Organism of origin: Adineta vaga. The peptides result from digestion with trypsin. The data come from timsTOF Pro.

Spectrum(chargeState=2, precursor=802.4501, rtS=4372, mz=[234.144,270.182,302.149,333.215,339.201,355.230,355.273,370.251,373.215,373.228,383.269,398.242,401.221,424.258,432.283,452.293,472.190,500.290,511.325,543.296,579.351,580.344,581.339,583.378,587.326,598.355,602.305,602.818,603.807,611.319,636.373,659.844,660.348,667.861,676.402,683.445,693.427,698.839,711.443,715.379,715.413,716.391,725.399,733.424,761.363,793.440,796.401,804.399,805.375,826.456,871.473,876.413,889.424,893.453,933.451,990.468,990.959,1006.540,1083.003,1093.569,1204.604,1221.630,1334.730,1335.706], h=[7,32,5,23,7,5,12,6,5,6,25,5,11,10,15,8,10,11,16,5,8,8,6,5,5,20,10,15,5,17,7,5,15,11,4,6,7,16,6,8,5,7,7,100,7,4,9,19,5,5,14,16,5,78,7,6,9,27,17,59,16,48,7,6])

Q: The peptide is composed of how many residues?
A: It contains 15 residues.

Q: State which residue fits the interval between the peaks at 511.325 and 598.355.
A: Subtraction gives 87.030, which matches the residue mass of serine (S) (87.032).

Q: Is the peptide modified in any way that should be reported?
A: Yes, namely carbamidomethylation on C8.

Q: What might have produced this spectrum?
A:
1. GVLIQSLC[Carbamidomethyl]PGFVVSK - secure, 99%

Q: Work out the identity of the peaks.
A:
mz,ion
234.144,y2
333.215,y3
432.283,y4
579.351,y5
636.373,y6
733.424,y7
893.453,y8
1006.540,y9
1093.569,y10
1221.630,y11
611.319,y11++
1334.730,y12
667.861,y12++
270.182,b3
383.269,b4
511.325,b5
598.355,b6
711.443,b7
871.473,b8
715.413,y7-H2O
716.391,y7-NH3
1204.604,y11-NH3
580.344,b6-H2O
693.427,b7-H2O
355.273,a4
683.445,a7
793.440,parent-H2O++
302.149,int. PGF
401.221,int. PGFV
500.290,int. PGFVV

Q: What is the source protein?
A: Uncharacterized protein (EDS130_LOCUS19191, A0A814MZX6, Adineta ricciae), residues 214 to 228 (shared; other genes: 4).